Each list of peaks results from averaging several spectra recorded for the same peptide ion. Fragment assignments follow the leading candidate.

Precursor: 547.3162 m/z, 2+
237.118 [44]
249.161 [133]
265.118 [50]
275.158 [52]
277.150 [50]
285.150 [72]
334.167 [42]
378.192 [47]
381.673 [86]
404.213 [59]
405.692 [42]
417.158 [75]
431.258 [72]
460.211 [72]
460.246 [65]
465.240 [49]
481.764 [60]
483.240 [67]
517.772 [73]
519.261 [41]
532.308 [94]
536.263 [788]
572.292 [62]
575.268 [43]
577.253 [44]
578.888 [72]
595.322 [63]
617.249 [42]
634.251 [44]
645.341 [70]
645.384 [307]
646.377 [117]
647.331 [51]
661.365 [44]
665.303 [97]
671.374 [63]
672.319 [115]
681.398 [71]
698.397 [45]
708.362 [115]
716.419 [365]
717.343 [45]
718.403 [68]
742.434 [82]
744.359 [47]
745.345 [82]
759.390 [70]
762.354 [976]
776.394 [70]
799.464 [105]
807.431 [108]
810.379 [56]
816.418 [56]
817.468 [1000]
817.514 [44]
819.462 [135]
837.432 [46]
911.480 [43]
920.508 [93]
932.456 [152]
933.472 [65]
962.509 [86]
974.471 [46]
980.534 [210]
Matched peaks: 249.161 is a2, 277.150 is b2, 285.150 is NAV internal, 378.192 is b3, 431.258 is y4, 481.764 is y9-H2O++, 532.308 is y5, 645.341 is b6-H2O, 645.384 is y6, 646.377 is y6 isotope, 698.397 is y7-H2O, 716.419 is y7, 759.390 is b7-H2O, 799.464 is y8-H2O, 817.468 is y8, 962.509 is y9-H2O, 980.534 is y9
Candidate peptides:
1. IYTAITNAVK, secure, 99%
Monoisotopic mass: 1092.6179 Da
Explained intensity: 38%
Order not shown by the fragments: N7-K10

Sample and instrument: The sample originates from Zea mays. Fragmentation was done with CID.